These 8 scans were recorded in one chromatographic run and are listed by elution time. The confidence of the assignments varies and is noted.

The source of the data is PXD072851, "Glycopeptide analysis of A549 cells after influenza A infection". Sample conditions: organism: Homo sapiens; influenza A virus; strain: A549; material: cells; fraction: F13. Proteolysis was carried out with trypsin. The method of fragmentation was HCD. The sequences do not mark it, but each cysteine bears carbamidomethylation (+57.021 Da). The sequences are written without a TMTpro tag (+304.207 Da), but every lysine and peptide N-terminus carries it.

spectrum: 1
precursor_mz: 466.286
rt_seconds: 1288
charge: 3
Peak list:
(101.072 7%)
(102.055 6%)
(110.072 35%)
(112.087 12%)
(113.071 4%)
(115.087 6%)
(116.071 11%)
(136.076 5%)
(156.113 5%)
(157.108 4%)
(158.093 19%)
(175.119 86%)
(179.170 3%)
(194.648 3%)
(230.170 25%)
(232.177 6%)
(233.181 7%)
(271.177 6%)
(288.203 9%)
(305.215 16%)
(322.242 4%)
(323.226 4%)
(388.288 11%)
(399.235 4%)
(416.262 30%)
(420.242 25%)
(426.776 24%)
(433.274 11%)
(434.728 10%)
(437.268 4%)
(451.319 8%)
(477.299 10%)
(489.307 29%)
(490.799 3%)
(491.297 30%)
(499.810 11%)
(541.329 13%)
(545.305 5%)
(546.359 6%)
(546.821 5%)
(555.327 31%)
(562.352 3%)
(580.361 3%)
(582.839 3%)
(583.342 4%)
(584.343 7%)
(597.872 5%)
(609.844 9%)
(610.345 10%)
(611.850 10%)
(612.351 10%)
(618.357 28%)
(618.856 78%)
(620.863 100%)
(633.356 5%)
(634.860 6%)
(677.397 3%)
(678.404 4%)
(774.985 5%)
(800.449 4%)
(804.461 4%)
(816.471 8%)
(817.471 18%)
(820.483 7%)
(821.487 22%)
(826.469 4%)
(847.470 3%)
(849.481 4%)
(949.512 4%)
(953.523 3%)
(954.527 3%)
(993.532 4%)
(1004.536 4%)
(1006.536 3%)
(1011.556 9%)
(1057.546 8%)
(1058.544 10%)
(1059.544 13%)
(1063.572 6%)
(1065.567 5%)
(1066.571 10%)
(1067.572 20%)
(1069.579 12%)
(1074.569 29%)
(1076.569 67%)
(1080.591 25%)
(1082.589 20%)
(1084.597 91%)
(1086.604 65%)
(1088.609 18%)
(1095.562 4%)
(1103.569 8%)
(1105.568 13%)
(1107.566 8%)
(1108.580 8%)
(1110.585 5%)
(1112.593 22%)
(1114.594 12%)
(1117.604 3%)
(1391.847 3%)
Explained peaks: none
Possible sequences: none found
Measured neutral mass: 1395.836 Da

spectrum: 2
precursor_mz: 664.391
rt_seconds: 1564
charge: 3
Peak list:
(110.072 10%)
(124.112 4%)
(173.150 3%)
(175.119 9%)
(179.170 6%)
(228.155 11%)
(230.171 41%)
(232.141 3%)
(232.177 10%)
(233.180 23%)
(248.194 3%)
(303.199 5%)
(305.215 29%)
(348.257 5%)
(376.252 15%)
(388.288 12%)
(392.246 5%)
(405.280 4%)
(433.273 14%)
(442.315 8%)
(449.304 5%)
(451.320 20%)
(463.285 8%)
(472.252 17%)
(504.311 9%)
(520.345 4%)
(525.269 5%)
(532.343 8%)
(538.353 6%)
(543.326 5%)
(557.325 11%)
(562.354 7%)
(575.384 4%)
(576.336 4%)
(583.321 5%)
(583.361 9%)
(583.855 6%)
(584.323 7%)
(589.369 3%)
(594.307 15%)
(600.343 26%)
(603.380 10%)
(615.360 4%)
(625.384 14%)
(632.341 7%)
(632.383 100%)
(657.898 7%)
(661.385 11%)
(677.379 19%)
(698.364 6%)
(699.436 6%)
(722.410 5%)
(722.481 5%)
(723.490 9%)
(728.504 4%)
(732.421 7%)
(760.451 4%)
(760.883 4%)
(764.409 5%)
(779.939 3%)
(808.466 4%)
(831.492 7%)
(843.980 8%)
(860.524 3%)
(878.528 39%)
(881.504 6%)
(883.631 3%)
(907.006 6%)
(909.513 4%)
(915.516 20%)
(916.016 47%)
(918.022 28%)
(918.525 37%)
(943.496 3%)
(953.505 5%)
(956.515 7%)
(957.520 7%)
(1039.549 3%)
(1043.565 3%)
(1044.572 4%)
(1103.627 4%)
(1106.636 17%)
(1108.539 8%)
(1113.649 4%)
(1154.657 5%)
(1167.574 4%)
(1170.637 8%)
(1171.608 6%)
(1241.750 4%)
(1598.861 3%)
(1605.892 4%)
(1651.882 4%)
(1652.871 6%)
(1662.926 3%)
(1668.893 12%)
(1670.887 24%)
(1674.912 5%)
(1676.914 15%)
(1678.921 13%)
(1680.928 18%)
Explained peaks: [(305.215, "whole tag"), (348.257, "a1"), (376.252, "b1"), (442.315, "y2 2+"), (451.320, "y1"), (463.285, "b2"), (562.354, "b3"), (657.898, "y6 2+"), (677.379, "b4"), (764.409, "b5"), (808.466, "y9 2+"), (883.631, "y2"), (1108.539, "b8")]
Possible sequences:
1) ASVDSTQDKK: moderate
Measured neutral mass: 1990.151 Da

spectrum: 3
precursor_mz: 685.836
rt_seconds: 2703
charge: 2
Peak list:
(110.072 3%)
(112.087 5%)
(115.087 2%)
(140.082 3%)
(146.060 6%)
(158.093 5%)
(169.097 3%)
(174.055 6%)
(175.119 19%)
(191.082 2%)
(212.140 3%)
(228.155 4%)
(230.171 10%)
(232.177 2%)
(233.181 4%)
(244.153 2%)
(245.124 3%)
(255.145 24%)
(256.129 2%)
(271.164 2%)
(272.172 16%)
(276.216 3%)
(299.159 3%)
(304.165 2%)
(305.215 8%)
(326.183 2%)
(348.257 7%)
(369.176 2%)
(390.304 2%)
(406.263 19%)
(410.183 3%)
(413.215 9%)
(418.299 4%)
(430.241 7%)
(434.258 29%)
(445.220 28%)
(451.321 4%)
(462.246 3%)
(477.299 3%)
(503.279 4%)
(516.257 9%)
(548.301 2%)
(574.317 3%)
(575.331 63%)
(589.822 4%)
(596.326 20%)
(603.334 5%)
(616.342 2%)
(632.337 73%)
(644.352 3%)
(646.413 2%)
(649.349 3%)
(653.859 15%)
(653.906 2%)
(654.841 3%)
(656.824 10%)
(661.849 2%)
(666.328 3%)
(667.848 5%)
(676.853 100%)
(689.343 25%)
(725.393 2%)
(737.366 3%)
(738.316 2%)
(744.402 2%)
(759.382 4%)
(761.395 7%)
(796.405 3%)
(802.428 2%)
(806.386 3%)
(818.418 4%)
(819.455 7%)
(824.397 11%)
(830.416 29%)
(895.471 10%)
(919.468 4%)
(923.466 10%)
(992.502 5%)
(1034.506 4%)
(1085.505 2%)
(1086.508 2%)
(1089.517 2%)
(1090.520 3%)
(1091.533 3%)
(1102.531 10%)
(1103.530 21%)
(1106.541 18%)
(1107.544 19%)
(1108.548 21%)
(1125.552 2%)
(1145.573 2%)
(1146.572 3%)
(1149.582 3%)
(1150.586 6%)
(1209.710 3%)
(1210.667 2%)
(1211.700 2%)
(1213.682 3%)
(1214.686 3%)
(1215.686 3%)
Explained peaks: none
Possible sequences: no confident match
Measured neutral mass: 1369.657 Da

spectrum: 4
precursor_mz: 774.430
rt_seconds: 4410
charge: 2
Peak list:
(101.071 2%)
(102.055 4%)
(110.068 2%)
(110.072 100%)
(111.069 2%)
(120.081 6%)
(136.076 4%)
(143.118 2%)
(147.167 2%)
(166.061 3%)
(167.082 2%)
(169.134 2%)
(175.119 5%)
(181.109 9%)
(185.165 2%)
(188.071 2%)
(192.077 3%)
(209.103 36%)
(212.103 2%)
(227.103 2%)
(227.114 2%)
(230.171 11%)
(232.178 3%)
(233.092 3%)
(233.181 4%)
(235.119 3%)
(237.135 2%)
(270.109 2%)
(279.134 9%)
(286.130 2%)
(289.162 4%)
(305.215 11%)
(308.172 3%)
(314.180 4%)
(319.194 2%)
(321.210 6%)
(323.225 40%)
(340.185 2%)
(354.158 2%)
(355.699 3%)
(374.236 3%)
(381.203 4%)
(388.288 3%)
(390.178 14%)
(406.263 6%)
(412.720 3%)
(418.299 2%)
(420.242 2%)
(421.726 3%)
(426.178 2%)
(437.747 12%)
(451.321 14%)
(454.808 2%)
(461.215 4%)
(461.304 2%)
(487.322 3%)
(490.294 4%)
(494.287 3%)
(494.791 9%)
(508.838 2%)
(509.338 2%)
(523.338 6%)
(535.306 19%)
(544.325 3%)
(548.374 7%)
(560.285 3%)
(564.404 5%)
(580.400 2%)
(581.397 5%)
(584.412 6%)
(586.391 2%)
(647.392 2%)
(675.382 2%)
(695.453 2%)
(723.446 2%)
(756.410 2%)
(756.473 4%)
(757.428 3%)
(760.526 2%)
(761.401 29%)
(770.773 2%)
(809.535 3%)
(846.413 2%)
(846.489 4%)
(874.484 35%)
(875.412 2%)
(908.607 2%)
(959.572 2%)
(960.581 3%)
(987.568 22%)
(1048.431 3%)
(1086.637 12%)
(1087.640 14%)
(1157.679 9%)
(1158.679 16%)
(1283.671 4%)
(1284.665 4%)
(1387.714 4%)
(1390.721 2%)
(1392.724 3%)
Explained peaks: none
Possible sequences: no confident match
Measured neutral mass: 1546.845 Da

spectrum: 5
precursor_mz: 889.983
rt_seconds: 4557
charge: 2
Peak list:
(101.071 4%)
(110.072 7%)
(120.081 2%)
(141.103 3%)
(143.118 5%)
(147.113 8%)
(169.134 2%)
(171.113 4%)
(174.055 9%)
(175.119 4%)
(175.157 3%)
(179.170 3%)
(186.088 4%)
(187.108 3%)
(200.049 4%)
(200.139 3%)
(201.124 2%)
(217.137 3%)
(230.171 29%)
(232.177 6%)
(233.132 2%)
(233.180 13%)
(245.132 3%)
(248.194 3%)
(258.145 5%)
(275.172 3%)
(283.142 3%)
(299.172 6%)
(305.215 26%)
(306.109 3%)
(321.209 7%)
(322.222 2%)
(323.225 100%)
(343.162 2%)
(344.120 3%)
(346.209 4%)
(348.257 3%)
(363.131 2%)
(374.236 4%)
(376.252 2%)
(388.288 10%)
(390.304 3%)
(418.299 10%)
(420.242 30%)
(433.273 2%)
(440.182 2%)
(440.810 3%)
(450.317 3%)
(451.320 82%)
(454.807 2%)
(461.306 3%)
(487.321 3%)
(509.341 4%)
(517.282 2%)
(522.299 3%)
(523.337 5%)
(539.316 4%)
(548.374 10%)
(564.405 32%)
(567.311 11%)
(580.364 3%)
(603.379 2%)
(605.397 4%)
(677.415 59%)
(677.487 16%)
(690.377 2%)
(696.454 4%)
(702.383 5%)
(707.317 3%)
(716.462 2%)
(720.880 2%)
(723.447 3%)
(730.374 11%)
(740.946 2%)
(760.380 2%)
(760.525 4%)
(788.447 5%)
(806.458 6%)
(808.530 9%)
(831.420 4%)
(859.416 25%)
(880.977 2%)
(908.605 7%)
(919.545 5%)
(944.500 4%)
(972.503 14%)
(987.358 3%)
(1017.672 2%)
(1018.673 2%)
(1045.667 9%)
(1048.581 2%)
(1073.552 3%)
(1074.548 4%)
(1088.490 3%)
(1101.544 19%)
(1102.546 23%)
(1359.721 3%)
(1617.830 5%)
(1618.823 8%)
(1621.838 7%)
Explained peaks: none
Possible sequences: no confident match
Measured neutral mass: 1777.951 Da

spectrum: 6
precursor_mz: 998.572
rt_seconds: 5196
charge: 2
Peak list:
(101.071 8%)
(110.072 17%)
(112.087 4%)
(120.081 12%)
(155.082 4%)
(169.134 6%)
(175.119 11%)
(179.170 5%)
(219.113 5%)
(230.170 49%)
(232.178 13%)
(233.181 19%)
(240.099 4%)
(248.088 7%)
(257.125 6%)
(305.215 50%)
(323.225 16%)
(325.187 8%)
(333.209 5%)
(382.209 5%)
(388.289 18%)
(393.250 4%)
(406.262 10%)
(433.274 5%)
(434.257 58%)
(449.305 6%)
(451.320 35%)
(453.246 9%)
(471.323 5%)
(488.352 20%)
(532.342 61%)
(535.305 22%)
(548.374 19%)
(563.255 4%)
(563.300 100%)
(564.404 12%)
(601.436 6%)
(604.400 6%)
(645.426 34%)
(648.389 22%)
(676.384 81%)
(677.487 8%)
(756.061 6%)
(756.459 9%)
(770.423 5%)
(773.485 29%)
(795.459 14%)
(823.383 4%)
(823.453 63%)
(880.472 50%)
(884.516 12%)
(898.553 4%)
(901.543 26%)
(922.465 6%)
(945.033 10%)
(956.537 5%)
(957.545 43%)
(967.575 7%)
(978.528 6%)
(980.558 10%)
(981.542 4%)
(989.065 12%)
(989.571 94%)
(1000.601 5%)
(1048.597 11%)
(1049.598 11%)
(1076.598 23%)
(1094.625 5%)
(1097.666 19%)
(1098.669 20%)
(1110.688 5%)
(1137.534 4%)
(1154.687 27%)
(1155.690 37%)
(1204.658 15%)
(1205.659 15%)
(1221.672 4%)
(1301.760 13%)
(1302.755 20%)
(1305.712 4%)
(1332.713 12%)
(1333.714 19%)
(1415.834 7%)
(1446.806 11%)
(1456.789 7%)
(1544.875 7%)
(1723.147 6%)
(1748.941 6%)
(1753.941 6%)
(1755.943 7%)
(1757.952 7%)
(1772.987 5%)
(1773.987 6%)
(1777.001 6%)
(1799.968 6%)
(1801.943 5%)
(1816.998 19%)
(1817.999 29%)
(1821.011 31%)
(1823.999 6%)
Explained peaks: none
Possible sequences: not identified
Measured neutral mass: 1995.129 Da

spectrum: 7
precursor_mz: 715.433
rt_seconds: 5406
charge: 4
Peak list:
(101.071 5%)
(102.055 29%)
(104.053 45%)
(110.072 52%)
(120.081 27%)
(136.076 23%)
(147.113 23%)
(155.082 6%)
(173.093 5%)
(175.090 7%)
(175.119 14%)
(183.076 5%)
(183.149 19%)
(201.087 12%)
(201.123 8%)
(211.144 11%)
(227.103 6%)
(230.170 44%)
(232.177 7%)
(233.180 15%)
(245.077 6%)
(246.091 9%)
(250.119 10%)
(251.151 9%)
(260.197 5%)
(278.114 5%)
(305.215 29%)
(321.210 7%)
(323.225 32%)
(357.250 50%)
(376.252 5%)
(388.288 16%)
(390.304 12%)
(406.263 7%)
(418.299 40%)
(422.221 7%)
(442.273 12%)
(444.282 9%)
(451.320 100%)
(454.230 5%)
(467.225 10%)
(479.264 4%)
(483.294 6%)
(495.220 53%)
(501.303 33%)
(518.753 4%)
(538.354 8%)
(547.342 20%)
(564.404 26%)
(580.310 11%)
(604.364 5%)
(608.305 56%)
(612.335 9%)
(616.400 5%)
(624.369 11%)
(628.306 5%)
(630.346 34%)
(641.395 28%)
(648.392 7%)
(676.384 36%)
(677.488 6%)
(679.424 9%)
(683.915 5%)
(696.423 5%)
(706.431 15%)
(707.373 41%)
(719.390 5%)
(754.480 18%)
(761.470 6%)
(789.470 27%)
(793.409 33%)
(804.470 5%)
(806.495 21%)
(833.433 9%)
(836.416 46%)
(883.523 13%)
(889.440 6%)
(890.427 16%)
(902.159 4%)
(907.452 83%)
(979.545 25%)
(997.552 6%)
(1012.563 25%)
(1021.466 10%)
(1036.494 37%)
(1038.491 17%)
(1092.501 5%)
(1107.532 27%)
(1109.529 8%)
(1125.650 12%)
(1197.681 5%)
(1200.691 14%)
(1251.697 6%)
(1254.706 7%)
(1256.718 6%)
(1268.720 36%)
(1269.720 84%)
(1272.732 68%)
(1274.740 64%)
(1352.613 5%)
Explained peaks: none
Possible sequences: none found
Measured neutral mass: 2857.703 Da

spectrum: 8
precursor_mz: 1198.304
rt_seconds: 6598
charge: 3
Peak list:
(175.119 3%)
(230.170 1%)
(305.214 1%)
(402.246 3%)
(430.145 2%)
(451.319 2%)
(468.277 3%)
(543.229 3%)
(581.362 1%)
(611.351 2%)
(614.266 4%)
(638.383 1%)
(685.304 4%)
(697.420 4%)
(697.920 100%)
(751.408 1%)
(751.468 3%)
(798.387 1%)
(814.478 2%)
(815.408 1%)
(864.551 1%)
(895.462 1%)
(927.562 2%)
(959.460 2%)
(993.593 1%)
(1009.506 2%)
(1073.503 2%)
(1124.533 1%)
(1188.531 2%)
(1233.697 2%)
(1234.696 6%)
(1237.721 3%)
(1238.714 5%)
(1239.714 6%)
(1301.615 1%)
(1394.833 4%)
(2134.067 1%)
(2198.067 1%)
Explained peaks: none
Possible sequences: not identified
Measured neutral mass: 3591.890 Da